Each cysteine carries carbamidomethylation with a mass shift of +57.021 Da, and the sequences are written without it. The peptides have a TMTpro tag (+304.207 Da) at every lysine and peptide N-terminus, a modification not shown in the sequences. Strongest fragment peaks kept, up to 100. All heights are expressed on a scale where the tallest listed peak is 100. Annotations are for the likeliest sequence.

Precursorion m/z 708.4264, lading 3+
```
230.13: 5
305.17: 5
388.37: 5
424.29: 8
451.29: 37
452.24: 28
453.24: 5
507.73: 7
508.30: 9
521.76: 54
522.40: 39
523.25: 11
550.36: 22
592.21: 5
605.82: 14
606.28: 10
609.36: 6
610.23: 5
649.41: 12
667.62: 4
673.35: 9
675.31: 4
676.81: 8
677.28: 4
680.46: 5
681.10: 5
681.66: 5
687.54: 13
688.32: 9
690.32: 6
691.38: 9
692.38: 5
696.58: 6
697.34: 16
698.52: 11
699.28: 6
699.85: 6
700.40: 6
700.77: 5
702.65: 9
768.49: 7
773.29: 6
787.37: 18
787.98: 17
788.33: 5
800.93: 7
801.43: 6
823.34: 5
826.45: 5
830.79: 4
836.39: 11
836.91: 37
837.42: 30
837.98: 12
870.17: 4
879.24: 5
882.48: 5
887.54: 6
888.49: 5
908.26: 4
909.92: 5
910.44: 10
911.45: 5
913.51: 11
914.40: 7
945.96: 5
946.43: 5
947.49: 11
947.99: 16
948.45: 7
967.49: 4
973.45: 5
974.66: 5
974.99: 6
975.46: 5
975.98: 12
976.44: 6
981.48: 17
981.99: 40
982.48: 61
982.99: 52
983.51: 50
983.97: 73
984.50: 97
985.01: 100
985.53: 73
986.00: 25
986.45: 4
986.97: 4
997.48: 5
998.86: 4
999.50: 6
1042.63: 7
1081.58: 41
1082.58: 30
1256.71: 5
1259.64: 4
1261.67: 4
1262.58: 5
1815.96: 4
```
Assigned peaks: {"y6": 984.50, "b4^2": 521.76, "y7": 1081.58, "y1": 451.29, "y7 M+1": 1082.58, "b10^2": 837.42, "y2": 550.36, "b9^2": 787.37, "y3": 697.34, "b6^2": 605.82, "b7^2": 649.41, "y5": 913.51, "y10^2": 836.39, "p-H2O^3": 702.65, "a1": 424.29, "y9^2": 800.93, "b4": 1042.63, "y5 M+1": 914.40, "y4": 826.45, "y3-NH3": 680.46, "b3-H2O": 592.21, "y6-NH3": 967.49}
Best hit: FASKPASEFVK (0.99)
Modified residues: only the fixed ones
Elemental formula: C81[13C]21H162N16[15N]6O25
Share of listed intensity explained: 31%
Bonds covered: 9 of 10
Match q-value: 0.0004
Source protein: Integrin alpha-L (ITGAL, P20701)
Residues: 302-312
Organism: Homo sapiens
Measured neutral mass: 2122.257 Da

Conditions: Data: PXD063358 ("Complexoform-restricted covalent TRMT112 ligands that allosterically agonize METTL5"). In terms of species, the sample is from Homo sapiens. Enzyme: trypsin. MS2 fragmentation method: CID. Fragment m/z values are accurate only to about 0.5.